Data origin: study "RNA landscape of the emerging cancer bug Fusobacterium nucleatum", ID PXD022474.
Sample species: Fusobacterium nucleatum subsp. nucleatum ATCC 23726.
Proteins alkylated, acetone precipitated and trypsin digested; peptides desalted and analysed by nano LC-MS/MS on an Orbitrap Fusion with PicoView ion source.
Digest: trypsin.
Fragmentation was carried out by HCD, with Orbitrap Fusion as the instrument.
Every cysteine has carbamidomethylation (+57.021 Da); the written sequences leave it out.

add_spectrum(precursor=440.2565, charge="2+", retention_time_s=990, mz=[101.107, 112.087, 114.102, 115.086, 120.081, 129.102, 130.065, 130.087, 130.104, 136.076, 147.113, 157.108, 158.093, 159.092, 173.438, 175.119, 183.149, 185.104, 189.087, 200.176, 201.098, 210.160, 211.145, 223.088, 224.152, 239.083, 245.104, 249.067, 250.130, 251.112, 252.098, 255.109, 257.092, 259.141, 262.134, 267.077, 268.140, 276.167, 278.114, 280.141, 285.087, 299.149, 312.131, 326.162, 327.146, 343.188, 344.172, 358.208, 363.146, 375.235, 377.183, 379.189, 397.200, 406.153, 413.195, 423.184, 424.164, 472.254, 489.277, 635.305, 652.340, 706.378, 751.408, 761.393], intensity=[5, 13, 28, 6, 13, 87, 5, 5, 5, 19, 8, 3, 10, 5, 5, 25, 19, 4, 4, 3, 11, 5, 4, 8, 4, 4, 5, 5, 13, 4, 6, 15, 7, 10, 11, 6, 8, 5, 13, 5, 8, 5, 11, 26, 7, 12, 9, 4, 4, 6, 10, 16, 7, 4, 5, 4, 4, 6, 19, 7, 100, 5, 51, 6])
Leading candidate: KVYNVTR
Assignment confidence: very high
Chemical formula: C39H66N12O11 | Calculated monoisotopic mass: 878.4974 Da | Matched intensity: 39% | Bond coverage: 6 of 6 | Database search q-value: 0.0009 | Taxon: Fusobacterium nucleatum
Assigned peaks:
- y1, 175.119
- y2, 276.167
- y3, 375.235
- y4, 489.277
- y5, 652.340
- y6, 751.408
- y1-18, 157.108
- y1-17, 158.093
- y2-17, 259.141
- y3-17, 358.208
- y4-17, 472.254
- b2-18, 210.160
- b2-17, 211.145
- a1, 101.107
- a2, 200.176
- int(VYN), 377.183
- immonium R-17, 112.087
- immonium Y, 136.076